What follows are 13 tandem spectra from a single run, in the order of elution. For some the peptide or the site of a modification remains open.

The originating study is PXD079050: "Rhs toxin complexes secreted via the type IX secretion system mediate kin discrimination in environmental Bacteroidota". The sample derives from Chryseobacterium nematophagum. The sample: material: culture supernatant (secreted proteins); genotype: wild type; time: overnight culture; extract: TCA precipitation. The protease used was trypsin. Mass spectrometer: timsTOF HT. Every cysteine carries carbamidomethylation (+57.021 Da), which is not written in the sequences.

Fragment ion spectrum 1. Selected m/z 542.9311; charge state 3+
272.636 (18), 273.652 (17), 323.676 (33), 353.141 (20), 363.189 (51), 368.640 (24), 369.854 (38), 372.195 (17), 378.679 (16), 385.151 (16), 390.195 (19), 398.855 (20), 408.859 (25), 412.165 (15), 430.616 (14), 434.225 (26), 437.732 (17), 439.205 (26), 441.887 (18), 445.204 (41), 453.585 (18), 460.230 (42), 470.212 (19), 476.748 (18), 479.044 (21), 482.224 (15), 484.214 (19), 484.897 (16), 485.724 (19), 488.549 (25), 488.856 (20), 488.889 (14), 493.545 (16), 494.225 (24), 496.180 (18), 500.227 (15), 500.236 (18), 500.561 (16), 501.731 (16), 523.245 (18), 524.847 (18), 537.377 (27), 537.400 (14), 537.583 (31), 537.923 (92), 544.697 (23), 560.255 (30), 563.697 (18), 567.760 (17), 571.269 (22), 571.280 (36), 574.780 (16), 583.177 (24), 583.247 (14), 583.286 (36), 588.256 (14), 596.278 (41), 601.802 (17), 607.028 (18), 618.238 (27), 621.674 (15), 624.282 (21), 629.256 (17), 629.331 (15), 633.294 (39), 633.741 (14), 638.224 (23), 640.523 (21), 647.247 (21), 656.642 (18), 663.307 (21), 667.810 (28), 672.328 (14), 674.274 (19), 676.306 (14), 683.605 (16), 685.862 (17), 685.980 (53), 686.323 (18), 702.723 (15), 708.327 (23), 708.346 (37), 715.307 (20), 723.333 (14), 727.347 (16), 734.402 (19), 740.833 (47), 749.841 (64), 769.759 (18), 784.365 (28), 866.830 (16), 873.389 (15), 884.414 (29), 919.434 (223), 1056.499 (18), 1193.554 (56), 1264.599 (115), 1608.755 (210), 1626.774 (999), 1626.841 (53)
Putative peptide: RRGEFSADHHASEK
Match probability: 99%
Observed mass: 1625.771 Da
Fragment annotation: 323.676 [b5^2+], 363.189 [y3], 434.225 [y4], 460.230 [b8^2+], 482.224 [y9-H2O^2+], 571.280 [y5], 624.282 [b11-NH3^2+], 667.810 [b12-NH3^2+], 676.306 [b12^2+], 708.346 [y6], 740.833 [b13^2+], 919.434 [b8], 1056.499 [b9], 1193.554 [b10], 1264.599 [b11], 1626.774 [parent]

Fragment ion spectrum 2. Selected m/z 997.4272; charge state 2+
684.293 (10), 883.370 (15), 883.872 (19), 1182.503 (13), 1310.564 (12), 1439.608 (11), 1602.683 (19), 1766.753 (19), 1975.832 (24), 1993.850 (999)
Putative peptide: LDYYEQHSNFEEYEK
Match probability: 90%
Taxon: Chryseobacterium nematophagum
Observed mass: 1992.840 Da
Fragment annotation: 684.293 [b5], 883.370 [y13^2+], 883.872 [y13^2+ isotope], 1182.503 [y9], 1310.564 [y10], 1439.608 [y11], 1602.683 [y12], 1993.850 [parent]

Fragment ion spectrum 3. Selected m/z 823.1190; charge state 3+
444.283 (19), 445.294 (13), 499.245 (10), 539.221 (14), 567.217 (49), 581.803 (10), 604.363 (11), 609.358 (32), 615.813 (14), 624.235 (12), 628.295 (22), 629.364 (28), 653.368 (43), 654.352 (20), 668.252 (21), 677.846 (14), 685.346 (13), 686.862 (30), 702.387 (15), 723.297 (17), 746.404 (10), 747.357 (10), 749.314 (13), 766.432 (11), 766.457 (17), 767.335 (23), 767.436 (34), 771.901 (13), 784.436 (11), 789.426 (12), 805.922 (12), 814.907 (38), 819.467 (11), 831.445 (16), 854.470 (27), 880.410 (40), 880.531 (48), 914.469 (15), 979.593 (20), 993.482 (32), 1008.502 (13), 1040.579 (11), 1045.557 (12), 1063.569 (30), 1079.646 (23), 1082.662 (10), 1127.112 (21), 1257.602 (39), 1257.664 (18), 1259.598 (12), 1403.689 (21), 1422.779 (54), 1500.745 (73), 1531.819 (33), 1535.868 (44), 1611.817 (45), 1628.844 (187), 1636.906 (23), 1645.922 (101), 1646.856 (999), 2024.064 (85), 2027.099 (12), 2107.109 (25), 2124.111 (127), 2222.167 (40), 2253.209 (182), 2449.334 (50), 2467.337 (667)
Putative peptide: TIKTGQMATIPIGDQGRNPIEVK
Match probability: 90%
Observed mass: 2466.335 Da
Fragment annotation: 444.283 [b4], 629.364 [b6], 654.352 [y12-H2O^2+], 831.445 [b8], 854.470 [y16^2+], 914.469 [b9-H2O], 1040.579 [y9], 1045.557 [b10], 1127.112 [y21^2+], 1422.779 [y13], 1535.868 [y14], 1636.906 [y15], 2024.064 [y19], 2107.109 [y20-H2O], 2222.167 [b21], 2253.209 [y21], 2467.337 [parent]

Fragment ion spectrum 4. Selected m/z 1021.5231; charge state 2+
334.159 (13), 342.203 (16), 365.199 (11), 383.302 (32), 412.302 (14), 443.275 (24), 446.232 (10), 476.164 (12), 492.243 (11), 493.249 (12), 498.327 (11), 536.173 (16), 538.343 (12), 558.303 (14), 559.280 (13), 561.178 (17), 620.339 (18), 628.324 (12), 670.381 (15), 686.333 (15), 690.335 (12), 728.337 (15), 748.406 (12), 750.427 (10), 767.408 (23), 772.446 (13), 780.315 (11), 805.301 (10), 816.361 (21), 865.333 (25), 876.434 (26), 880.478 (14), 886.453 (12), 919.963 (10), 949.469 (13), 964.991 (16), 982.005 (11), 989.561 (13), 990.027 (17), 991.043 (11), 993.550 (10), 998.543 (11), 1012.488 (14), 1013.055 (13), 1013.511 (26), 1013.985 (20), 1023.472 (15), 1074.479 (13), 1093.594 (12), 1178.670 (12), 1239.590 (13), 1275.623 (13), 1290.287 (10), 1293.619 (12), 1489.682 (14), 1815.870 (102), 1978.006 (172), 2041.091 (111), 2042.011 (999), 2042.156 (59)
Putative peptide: IIAISGDTDM(ox)EIFKNSSGK
Match probability: 90%
Observed mass: 2041.032 Da
Fragment annotation: 492.243 [y5], 498.327 [b5], 620.339 [y6], 670.381 [b7], 767.408 [y7], 816.361 [y15^2+], 876.434 [b16^2+], 880.478 [y8], 886.453 [b9], 919.963 [b17^2+], 1012.488 [parent-H2O^2+], 1275.623 [b12], 1815.870 [y17], 2042.011 [parent]

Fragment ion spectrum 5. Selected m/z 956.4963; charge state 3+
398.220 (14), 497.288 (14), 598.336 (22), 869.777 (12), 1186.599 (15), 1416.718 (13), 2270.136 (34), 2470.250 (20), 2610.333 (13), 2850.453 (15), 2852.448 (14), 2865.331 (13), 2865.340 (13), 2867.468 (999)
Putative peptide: FIHVTPVNLSTNQPTM(ox)QGNIIHAYR
Match probability: 60%
Observed mass: 2866.467 Da
Fragment annotation: 398.220 [b3], 497.288 [b4], 598.336 [b5], 869.777 [y23^3+], 1416.718 [y12], 2270.136 [y20], 2470.250 [y22], 2867.468 [parent]

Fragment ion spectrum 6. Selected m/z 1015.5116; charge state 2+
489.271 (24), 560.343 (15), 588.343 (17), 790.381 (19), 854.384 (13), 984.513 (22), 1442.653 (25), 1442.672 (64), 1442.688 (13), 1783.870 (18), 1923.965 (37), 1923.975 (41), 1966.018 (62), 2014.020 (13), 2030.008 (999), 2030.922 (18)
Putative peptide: FVLEVPKEYAPYQGM(ox)SR
Match probability: 90%
Observed mass: 2029.009 Da
Fragment annotation: 489.271 [b4], 560.343 [a5], 588.343 [b5], 790.381 [y7-CH4SO], 854.384 [y7], 1442.672 [y12], 1783.870 [y15], 2030.008 [parent]

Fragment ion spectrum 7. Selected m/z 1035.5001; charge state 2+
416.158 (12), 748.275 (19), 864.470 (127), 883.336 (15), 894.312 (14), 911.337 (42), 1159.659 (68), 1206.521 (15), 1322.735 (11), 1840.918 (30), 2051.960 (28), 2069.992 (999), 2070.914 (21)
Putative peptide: NDWGGSMYPVVPGHEIVGR
Match probability: 90%
Observed mass: 2068.986 Da
Fragment annotation: 416.158 [b3], 748.275 [b7], 864.470 [y8], 883.336 [a8], 894.312 [b8-NH3], 911.337 [b8], 1159.659 [y11], 1206.521 [b11], 1322.735 [y12], 1840.918 [y17], 2069.992 [parent]

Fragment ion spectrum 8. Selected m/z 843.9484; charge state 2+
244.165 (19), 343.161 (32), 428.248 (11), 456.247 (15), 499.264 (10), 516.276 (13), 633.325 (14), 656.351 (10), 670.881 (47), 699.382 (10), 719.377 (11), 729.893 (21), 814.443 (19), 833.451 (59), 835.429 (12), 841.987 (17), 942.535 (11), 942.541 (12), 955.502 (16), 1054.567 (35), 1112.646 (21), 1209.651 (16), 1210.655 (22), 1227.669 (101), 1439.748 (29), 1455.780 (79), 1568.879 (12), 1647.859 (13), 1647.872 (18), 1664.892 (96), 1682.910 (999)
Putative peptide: LDFTGVVQNTITNHK
Match probability: 90%
Taxon: Chryseobacterium nematophagum
Observed mass: 1685.882 Da
Fragment annotation: 499.264 [y4], 633.325 [b6], 656.351 [y12^2+], 729.893 [y13^2+], 835.429 [parent-NH3^2+], 955.502 [y8], 1054.567 [y9], 1210.655 [y11]

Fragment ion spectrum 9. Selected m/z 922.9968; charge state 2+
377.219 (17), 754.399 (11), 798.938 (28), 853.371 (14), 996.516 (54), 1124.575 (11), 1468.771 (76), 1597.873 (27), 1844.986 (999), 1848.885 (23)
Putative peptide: FTKPYGGNILTYLTEK
Match probability: 90%
Observed mass: 1843.979 Da
Fragment annotation: 377.219 [b3], 754.399 [y6], 798.938 [y14^2+], 1468.771 [b13], 1844.986 [parent]

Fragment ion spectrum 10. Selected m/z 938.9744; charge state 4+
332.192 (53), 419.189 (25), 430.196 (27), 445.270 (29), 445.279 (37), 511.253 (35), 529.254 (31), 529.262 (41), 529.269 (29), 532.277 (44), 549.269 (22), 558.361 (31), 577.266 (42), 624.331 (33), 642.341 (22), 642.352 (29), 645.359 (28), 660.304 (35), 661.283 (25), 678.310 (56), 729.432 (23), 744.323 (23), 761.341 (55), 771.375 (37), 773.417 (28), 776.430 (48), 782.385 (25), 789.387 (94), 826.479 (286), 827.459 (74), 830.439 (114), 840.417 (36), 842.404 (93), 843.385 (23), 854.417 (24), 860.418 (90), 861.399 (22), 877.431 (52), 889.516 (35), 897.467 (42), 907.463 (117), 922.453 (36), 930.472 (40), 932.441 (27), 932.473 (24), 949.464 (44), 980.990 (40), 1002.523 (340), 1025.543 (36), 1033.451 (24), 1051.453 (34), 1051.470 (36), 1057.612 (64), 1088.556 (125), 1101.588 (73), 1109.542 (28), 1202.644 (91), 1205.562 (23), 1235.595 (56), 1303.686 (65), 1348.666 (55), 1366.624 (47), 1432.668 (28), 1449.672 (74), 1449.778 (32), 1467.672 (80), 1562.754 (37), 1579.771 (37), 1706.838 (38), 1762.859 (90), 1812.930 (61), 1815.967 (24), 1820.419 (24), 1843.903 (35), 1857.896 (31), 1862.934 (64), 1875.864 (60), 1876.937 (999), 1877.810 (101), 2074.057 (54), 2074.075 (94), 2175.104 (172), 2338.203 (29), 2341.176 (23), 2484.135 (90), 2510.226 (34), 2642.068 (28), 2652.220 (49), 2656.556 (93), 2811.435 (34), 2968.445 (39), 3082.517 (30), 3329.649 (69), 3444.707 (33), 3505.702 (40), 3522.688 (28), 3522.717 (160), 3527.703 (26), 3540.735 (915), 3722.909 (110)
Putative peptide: LVPNFTLDKNTGDYTITDNTRDSNPALCSVGLIK
Match probability: 90%
Observed mass: 3751.868 Da
Fragment annotation: 445.270 [y8^2+], 642.341 [b12-NH3^2+], 776.430 [y7], 840.417 [b15^2+], 889.516 [y8], 930.472 [y17^2+], 980.990 [y18^2+], 1057.612 [y10], 1348.666 [b24^2+], 1432.668 [b26^2+], 1820.419 [y33^2+], 1876.937 [b17-NH3], 2074.057 [y19], 2175.104 [y20], 2338.203 [y21], 2510.226 [y23], 2968.445 [y27], 3329.649 [y30], 3522.717 [y32-H2O], 3540.735 [y32]

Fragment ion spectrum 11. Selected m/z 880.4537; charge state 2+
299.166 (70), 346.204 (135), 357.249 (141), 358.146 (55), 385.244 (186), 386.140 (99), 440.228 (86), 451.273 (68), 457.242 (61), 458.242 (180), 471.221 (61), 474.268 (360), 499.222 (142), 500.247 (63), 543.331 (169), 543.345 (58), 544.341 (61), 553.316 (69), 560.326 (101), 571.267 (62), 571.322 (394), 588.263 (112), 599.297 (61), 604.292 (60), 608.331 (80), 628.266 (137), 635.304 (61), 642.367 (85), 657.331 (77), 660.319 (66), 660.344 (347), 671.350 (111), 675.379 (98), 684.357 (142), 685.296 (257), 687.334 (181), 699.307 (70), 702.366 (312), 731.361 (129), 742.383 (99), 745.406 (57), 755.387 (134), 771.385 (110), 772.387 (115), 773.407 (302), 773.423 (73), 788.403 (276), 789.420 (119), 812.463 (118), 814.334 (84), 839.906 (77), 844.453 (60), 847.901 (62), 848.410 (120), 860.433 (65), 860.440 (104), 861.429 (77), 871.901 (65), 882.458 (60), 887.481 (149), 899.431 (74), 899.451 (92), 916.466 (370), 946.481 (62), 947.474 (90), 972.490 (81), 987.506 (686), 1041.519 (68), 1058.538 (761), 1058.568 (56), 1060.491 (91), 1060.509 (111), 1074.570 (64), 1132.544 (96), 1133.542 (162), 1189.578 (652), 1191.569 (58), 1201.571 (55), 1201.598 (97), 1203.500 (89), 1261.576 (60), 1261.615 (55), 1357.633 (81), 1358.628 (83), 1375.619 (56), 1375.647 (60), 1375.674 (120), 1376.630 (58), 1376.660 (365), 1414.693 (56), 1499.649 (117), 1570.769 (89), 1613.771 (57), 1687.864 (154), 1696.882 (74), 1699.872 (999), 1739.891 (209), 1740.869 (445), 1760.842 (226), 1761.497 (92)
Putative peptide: IGTLWMAAQQWQQAK
Match probability: 99%
Observed mass: 1758.893 Da
Fragment annotation: 346.204 [y3], 357.249 [a4], 385.244 [b4], 457.242 [y4-NH3], 458.242 [int GTLW], 474.268 [y4], 543.331 [a5], 553.316 [b5-H2O], 571.322 [b5], 660.344 [y5], 684.357 [b6-H2O], 702.366 [b6], 745.406 [a7], 755.387 [b7-H2O], 771.385 [y6-NH3], 773.407 [b7], 788.403 [y6], 844.453 [b8], 899.431 [y7-NH3], 916.466 [y7], 972.490 [b9], 987.506 [y8], 1041.519 [y9-NH3], 1058.538 [y9], 1189.578 [y10], 1358.628 [y11-NH3], 1375.647 [y11], 1414.693 [b12], 1613.771 [b14]

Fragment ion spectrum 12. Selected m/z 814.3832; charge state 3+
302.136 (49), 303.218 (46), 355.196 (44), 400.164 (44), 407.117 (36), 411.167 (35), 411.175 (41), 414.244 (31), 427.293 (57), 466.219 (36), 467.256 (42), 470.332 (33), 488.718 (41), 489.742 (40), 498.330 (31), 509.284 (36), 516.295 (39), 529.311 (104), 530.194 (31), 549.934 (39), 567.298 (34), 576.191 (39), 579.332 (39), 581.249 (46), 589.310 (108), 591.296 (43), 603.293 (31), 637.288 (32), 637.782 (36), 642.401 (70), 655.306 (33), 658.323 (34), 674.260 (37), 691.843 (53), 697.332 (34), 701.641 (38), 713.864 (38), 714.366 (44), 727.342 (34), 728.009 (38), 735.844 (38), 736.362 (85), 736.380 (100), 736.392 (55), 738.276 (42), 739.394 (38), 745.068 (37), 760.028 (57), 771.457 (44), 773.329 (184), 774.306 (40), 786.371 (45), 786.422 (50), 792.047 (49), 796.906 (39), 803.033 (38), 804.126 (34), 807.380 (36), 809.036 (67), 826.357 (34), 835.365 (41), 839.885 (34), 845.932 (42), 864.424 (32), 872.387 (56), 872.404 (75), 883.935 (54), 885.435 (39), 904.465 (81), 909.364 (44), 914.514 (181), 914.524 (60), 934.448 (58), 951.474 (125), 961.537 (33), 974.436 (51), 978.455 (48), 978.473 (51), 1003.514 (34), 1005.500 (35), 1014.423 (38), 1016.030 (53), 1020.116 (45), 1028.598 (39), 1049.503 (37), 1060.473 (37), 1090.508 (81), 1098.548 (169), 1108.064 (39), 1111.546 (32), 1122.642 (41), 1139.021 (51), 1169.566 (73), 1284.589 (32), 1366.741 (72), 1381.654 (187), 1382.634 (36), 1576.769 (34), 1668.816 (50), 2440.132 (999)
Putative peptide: AGGMGDQGVVTSPDAFSQFWNAAK
Match probability: 90%
Taxon: Chryseobacterium nematophagum
Observed mass: 2440.128 Da
Fragment annotation: 589.310 [y5], 674.260 [b8], 736.380 [y6], 773.329 [b9], 864.424 [y7], 872.387 [b10], 934.448 [y8-NH3], 951.474 [y8], 1060.473 [b12], 1098.548 [y9], 1169.566 [y10], 1284.589 [y11], 1381.654 [y12], 1668.816 [y15]

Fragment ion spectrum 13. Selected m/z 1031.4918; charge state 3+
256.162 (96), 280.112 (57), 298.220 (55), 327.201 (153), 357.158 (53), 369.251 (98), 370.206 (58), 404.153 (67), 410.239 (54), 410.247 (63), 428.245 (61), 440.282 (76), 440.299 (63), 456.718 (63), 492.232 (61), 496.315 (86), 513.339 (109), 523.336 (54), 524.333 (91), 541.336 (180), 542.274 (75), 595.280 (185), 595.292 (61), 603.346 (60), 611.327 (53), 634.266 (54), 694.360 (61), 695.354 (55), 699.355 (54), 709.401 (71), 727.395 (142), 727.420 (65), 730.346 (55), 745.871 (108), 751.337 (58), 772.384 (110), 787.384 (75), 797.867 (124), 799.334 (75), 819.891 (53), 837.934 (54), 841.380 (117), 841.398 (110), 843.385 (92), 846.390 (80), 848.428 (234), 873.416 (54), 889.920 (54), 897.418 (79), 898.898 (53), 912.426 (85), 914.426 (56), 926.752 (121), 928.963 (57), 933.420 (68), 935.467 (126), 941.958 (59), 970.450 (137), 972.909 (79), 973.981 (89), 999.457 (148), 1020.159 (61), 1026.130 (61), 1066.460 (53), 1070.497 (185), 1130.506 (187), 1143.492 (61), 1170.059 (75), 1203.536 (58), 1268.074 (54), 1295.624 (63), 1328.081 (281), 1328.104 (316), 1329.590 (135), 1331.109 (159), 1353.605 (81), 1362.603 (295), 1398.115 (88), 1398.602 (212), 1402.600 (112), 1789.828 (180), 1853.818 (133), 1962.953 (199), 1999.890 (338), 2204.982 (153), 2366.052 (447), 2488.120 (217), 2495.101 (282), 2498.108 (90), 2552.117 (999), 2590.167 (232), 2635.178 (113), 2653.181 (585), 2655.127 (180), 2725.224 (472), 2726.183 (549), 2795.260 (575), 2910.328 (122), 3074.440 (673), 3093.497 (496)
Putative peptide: LALAATGEYTTFHGGTVSNAMSAM(ox)VTTM(ox)AR
Match probability: 99%
Observed mass: 3091.454 Da
Fragment annotation: 327.201 [int ALAA], 369.251 [b4], 440.282 [b5], 456.718 [y8^2+], 513.339 [a6], 541.336 [b6], 595.292 [y5], 694.360 [y6], 709.401 [b8-H2O], 727.395 [b8], 745.871 [b15^2+], 751.337 [y14^2+], 787.384 [b16-H2O^2+], 841.398 [y7], 848.428 [y8-CH4SO], 912.426 [y8], 999.457 [y9], 1130.506 [y10], 1268.074 [y24-NH3^2+], 1353.605 [y26-H2O^2+], 1362.603 [y26^2+], 1398.115 [y27^2+], 1402.600 [y13], 1789.828 [y18-CH4SO], 1853.818 [y18], 1962.953 [b20], 2366.052 [y22], 2488.120 [y24-CH4SO], 2495.101 [y23], 2552.117 [y24], 2635.178 [y25-H2O], 2653.181 [y25], 2795.260 [y27]